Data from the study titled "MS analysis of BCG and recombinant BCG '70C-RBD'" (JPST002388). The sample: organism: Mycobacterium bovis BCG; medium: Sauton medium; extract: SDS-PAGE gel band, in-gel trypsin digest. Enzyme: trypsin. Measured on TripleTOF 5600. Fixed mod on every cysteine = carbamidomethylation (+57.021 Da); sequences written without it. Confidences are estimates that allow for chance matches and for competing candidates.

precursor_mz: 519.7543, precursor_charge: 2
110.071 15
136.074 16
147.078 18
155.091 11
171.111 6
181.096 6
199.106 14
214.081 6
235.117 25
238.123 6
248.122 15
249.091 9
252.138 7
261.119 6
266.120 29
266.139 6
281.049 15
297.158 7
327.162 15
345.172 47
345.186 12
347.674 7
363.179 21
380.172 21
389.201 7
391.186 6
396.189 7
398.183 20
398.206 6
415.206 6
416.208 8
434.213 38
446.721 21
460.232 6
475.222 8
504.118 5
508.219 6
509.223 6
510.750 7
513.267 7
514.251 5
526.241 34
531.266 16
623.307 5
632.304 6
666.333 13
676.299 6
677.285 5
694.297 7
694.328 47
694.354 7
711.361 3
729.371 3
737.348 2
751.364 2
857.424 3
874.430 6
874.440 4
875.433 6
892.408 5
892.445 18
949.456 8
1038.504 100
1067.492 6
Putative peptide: YPHQPAPTGA (99%)
PTMs: none
Chemical formula: C47H67N13O14
Precursor mass error: +1.0 ppm
Bonds covered: 9 of 9
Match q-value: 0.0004
Precursor neutral mass: 1037.494 Da
Fragment matches:
m/z 147.078: y2+
m/z 248.122: y3+
m/z 345.172: y4+
m/z 416.208: y5+
m/z 513.267: y6+
m/z 875.433: y9+
m/z 261.119: b2+
m/z 398.183: b3+
m/z 526.241: b4+
m/z 694.328: b6+
m/z 347.674: b6++
m/z 396.189: b7++
m/z 892.445: b8+
m/z 446.721: b8++
m/z 949.456: b9+
m/z 475.222: b9++
m/z 327.162: y4-H2O+
m/z 398.206: y5-H2O+
m/z 623.307: y7-H2O+
m/z 857.424: y9-H2O+
m/z 380.172: b3-H2O+
m/z 509.223: b4-NH3+
m/z 874.430: b8-H2O+
m/z 666.333: a6+
m/z 510.750: precursor-H2O++
m/z 1038.504: precursor+
m/z 171.111: int. PT-CO
m/z 181.096: int. PT-H2O
m/z 199.106: int. PT
m/z 235.117: int. PH
m/z 297.158: int. QPA
m/z 363.179: int. PHQ
m/z 434.213: int. HQPA
m/z 460.232: int. PHQP
m/z 531.266: int. PHQPA
m/z 110.071: immonium H
m/z 136.074: immonium Y